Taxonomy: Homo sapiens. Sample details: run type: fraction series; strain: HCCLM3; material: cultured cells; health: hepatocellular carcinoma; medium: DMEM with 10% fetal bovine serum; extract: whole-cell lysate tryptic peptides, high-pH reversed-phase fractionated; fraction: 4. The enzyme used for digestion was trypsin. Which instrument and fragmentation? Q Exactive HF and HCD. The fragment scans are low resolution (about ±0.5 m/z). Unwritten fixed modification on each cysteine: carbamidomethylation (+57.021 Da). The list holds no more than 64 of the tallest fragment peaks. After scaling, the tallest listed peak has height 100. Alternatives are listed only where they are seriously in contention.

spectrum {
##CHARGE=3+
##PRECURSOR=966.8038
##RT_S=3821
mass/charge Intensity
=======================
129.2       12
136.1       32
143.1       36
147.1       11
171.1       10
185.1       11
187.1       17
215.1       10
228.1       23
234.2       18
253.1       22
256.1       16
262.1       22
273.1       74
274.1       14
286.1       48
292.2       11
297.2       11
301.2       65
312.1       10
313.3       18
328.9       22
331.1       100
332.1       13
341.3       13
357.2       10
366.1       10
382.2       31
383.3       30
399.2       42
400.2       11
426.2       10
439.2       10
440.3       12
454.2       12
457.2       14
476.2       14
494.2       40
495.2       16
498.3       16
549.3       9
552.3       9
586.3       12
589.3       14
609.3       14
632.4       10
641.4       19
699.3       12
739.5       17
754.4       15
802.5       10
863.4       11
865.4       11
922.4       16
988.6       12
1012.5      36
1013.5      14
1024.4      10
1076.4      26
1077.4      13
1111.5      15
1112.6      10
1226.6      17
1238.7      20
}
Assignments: 147.1 y1, 262.1 y2, 399.2 y3, 498.3 y4, 739.5 y6, 1238.7 y11, 802.5 y14^2+, 301.2 b2, 457.2 b4, 586.3 b5, 699.3 b6, 988.6 b17^2+, 609.3 y5-NH3, 439.2 b4-H2O, 273.1 a2, 382.2 b3-H2O or y3-NH3, 136.1 imm. Y
ID: HYVGELYNYGVDHLGEEAILQVHDK (confidence 0.99)
PTMs: none; Calculated mass: 2897.3984 Da; Precursor error: -3.1 ppm; Bond coverage: 12 of 24; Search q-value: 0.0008; Source protein: Rab3 GTPase-activating protein non-catalytic subunit (RAB3GAP2, Q9H2M9); Organism: Homo sapiens; Stretches of unproven order: H1-Y2, V3-G4, Y7-V11, D12-L14, G15-E17, A18-I19, L20-Q21